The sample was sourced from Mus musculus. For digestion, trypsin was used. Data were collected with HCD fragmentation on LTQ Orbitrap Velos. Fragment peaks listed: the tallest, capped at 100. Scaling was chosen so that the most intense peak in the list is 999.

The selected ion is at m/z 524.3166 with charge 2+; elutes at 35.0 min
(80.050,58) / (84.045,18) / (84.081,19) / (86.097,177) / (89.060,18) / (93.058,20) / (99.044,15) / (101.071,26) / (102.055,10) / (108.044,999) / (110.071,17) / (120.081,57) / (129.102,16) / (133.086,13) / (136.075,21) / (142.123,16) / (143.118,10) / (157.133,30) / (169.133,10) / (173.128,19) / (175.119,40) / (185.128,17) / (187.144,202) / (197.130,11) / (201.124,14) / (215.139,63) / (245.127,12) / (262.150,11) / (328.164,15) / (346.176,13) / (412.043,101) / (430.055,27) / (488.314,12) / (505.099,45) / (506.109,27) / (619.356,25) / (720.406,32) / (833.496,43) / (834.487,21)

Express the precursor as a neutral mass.
1046.619 Da, found by subtracting 1.00728 from the m/z and multiplying the difference by 2.

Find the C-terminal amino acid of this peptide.
Arginine (R)

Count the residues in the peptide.
Residue count: 9.

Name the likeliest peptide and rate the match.
TILTMLLSR [0.99]

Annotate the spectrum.
y1 (175.119), y2 (262.150), y4 (488.314), y5 (619.356), y6 (720.406), y7 (833.496), b2 (215.139), y2-NH3 (245.127), b2-H2O (197.130), a2 (187.144), imm(L/I) (86.097)

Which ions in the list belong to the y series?
y1, y2, y4, y5, y6 and y7.